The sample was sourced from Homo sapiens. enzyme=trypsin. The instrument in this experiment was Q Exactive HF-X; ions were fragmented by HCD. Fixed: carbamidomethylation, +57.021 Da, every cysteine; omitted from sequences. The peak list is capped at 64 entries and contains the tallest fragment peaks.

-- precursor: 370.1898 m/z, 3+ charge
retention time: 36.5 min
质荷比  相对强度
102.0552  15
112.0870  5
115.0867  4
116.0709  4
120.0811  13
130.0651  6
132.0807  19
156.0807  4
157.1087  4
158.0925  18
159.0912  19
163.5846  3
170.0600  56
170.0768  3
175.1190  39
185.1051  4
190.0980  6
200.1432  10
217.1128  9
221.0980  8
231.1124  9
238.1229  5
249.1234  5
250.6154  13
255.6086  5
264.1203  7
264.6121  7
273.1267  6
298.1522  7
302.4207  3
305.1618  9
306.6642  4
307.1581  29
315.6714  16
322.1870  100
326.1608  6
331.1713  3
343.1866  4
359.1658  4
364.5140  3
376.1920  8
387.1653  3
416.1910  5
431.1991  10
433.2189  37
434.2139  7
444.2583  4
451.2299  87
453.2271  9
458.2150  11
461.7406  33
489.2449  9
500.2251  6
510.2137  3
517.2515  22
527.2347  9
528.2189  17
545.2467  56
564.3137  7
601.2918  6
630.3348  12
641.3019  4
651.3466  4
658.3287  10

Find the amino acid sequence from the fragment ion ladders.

Converting the precursor at m/z 370.1898 (3+) to neutral mass gives 1107.548 Da.

In the y series, reading runs from the C-terminus and begins at water plus a proton (19.018):
y1 175.1190: +156.1012 = R
y2 322.1870: +147.0680 = F
y3 451.2299: +129.0429 = E
y4 564.3137: +113.0838 = L/I
y5 651.3466: +87.0329 = S
Last y ion to MH+: 457.21 = a stretch that the mass alone does not identify

Reading the b ions from the N-terminus, with a proton (1.007) as the start:
b2 343.1866: +342.1793 = tentatively R + W, order unknown
b3 458.2150: +115.0284 = D
b4 545.2467: +87.0317 = S
b5 658.3287: +113.0820 = L/I
From the last b ion up to MH+ less water: 432.22 = a stretch that the mass alone does not identify

Putting the steps together: <342.1793>DSLEFR. This is not a full sequence. L stands for leucine or isoleucine, which have the same mass.

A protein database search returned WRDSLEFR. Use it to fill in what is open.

The gap of 342.1793 is WR, calculated 342.180.
The whole peptide comes to 1107.546 Da, against 1107.548 measured.

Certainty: 0.99
Peak identities:
175.1190	y1+
322.1870	y2+
451.2299	y3+
564.3137	y4+
651.3466	y5+
461.7406	y7++
343.1866	b2+
458.2150	b3+
545.2467	b4+
273.1267	b4++
658.3287	b5+
157.1087	y1-H2O+
158.0925	y1-NH3+
305.1618	y2-NH3+
433.2189	y3-H2O+
217.1128	y3-H2O++
453.2271	y7-NH3++
326.1608	b2-NH3+
163.5846	b2-NH3++
221.0980	b3-NH3++
527.2347	b4-H2O+
528.2189	b4-NH3+
264.1203	b4-H2O++
264.6121	b4-NH3++
641.3019	b5-NH3+
517.2515	a4+
630.3348	a5+
364.5140	prec-NH3+++
359.1658	int(RDS)
102.0552	imm E
112.0870	imm R-NH3
120.0811	imm F
159.0912	imm W